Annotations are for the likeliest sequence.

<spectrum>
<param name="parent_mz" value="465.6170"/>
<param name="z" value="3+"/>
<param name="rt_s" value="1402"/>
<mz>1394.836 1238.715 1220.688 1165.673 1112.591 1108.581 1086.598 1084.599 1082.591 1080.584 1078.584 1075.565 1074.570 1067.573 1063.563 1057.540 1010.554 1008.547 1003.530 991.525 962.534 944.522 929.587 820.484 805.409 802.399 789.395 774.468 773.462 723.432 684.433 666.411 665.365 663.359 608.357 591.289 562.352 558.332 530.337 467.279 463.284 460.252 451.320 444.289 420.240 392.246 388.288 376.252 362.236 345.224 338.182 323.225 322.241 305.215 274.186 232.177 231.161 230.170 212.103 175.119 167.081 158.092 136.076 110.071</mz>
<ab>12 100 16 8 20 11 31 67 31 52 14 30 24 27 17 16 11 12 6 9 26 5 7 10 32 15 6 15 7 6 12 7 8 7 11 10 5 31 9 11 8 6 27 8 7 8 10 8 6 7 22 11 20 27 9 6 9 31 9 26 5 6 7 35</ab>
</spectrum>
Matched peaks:
451.320  y1
666.411  y3
723.432  y4
820.484  y5
231.161  b1^2
944.522  b6
562.352  y2-NH3
558.332  b2-NH3
1394.836  parent
305.215  whole tag
Ranked matches:
  (tmtpro)-RNPGSQK(tmtpro) (prob. 90%)
Formula: C47[13C]14H105N15[15N]4O17
Error: +0.3 ppm
Explained intensity: 13%
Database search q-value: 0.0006
From protein: Phosphorylase b kinase regulatory subunit beta (Phkb, Q7TSH2)
Taxon: Mus musculus
Observed mass: 1393.829 Da
Residues whose order the peaks leave open: S5-Q6

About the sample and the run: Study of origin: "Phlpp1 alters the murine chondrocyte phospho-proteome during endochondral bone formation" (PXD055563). The material is from Mus musculus. Sample conditions: material: chondrocytes; extract: total protein (unenriched); fraction: 08. The protease used was trypsin. Acquired on Orbitrap Fusion Lumos.